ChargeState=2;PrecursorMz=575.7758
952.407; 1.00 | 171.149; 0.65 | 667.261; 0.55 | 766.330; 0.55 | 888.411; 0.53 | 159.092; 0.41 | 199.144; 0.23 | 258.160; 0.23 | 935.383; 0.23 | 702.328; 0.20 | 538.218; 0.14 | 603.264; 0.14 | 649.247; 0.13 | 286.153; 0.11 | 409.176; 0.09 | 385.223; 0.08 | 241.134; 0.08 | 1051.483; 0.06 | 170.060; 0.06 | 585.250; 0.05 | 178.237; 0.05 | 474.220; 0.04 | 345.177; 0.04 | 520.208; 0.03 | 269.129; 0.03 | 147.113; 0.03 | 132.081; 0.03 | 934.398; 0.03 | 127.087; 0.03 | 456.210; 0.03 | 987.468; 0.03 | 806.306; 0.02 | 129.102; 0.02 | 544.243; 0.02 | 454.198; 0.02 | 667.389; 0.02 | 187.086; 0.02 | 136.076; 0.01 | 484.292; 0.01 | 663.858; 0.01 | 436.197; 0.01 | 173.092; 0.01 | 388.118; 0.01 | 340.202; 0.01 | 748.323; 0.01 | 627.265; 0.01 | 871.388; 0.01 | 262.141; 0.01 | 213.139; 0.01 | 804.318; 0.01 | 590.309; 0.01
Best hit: VVWVEEM[Oxidation]DK
Probability correct: 0.99
Modified residues: oxidation on M7
Calculated monoisotopic mass: 1149.5376 Da
Error: -0.5 ppm
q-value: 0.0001
Annotation: [(129.102, "y1-H2O"), (147.113, "y1"), (159.092, "immonium W"), (171.149, "a2"), (199.144, "b2"), (258.160, "int(VW-CO)"), (262.141, "y2"), (286.153, "int(VW)"), (345.177, "y3-CH4SO"), (385.223, "b3"), (409.176, "y3"), (474.220, "y4-CH4SO"), (484.292, "b4"), (520.208, "y4-H2O"), (538.218, "y4"), (544.243, "int(WVEE)"), (603.264, "y5-CH4SO"), (649.247, "y5-H2O"), (667.261, "y5"), (702.328, "y6-CH4SO"), (748.323, "y6-H2O"), (766.330, "y6"), (888.411, "y7-CH4SO"), (934.398, "y7-H2O"), (935.383, "y7-NH3"), (952.407, "y7"), (1051.483, "y8")]

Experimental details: Species in the dataset: Spodoptera frugiperda and Trichoplusia ni. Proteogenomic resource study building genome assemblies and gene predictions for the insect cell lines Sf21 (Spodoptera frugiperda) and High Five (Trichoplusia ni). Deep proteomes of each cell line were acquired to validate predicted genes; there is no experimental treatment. The sample: strain: High Five; material: cells; extract: tryptic peptides, high pH reversed-phase prefractionated; method: MaxQuant Andromeda peak list, HCD FTMS. The proteins were cleaved with trypsin. Fragment m/z values are singly charged equivalents where a charge could be assigned, and as recorded otherwise.